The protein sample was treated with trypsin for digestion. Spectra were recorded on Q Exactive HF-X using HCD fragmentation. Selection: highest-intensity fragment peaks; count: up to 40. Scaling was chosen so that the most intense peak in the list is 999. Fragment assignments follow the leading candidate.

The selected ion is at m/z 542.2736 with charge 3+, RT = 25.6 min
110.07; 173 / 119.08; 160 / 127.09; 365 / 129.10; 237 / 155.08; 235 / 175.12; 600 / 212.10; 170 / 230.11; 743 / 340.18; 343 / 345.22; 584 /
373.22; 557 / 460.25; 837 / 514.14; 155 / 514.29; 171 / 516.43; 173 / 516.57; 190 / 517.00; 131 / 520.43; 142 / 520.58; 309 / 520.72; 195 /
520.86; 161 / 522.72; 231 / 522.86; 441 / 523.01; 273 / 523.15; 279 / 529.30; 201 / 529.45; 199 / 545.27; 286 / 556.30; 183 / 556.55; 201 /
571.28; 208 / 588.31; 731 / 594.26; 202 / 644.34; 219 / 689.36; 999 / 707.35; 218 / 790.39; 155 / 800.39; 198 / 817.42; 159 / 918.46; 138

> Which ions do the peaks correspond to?
175.12 = y1, 345.22 = y3, 460.25 = y4, 588.31 = y5, 689.36 = y6, 817.42 = y7, 918.46 = y8, 155.08 = b2, 594.26 = b6, 707.35 = b7, 571.28 = y5-NH3, 800.39 = y7-NH3, 790.39 = b8-H2O, 127.09 = a2, 212.10 = internal PN, 230.11 = internal TQ, 110.07 = imm(H)

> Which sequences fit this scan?
GPNSHTITQTQDAVR
ID confidence: 99%

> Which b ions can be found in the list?
b2, b6 and b7.

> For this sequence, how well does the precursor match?
Theory gives m/z 542.2728; the error is then +1.5 ppm.